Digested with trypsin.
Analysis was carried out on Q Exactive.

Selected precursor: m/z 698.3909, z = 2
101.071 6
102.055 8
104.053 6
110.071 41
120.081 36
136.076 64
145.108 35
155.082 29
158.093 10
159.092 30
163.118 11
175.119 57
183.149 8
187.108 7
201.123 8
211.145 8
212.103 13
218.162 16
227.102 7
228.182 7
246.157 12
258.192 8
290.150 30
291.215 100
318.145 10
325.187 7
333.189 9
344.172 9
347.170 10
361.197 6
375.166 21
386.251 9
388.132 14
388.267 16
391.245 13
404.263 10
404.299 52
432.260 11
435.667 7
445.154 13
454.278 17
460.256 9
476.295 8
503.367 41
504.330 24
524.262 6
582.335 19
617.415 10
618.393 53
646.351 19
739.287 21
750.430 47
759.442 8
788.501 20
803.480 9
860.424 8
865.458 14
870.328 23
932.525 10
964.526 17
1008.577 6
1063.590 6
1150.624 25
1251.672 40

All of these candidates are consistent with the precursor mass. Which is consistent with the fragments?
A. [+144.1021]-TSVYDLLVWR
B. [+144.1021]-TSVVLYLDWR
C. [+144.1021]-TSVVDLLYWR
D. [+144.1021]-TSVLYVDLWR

C

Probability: 0.99
Interpreted peaks:
136.076  imm(Y)
145.108  tag ion
158.093  y1-NH3
159.092  imm(W)
175.119  y1
218.162  a1
246.157  b1
333.189  b2
344.172  y2-NH3
361.197  y2
404.263  a3
432.260  b3
524.262  y3
646.351  b5
750.430  y5
759.442  b6
865.458  y6
964.526  y7
1063.590  y8
1150.624  y9